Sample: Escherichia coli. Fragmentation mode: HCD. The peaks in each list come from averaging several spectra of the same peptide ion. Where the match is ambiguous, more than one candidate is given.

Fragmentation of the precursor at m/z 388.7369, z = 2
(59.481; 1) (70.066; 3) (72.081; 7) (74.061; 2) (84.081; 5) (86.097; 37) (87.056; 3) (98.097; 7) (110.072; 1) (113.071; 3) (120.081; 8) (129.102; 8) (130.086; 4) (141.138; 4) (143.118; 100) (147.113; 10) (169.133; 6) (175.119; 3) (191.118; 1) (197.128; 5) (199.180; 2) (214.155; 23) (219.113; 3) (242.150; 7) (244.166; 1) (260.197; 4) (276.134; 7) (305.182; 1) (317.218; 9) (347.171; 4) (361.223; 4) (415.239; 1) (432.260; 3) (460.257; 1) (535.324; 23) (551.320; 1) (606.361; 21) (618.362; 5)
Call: [Propionamide]-VAFAGLK
Posterior probability: 0.99
Could also be: nothing close
Molecular formula: C37H61N9O9
Calculated monoisotopic mass: 775.4592 Da
Cleavages seen: 5 of 6
Explained peaks: y1 at 147.113; y2 at 260.197; y3 at 317.218; y5 at 535.324; y6 at 606.361; b2 at 242.150; b4 at 460.257; y1-18 at 129.102; y1-17 at 130.086; a1 at 143.118; a2 at 214.155; a3 at 361.223; a4 at 432.260; internal AF-28 at 191.118; internal AF at 219.113; internal FAG at 276.134; internal AFAG at 347.171; imm V at 72.081; imm K-17 at 84.081; imm L/I at 86.097; imm F at 120.081